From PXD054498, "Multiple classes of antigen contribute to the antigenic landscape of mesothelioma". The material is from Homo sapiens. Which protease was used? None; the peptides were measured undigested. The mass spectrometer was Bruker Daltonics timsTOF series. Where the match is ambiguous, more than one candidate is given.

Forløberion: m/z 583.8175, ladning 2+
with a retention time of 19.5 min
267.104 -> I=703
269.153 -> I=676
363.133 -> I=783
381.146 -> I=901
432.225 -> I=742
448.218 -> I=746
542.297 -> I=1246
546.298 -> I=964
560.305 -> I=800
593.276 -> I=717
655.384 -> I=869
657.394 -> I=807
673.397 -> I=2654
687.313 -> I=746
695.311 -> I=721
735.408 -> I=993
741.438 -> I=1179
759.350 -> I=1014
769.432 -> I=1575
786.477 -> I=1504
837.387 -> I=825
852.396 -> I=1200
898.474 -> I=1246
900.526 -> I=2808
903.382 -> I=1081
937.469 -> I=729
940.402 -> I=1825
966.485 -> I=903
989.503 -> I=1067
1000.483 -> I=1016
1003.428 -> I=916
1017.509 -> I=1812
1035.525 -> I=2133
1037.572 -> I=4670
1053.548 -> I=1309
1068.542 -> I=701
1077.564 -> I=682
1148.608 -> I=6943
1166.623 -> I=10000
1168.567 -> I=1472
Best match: EHNIKIYHL [very high]
Modifications: none; Molecular formula: C54H83N15O14; Bonds covered: 7 of 8; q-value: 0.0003
Fragment assignments: 269.153 y2 +HL | 432.225 y3 +Y | 673.397 y5 +KI | 786.477 y6 +I | 900.526 y7 +N | 1037.572 y8 +H | 267.104 b2 +EH | 381.146 b3 +N | 735.408 b6 +IKI | 898.474 b7 +Y | 1035.525 b8 +H | 769.432 y6-NH3 | 363.133 b3-H2O | 1017.509 b8-H2O | 1166.623 parent | 542.297 internal KIYH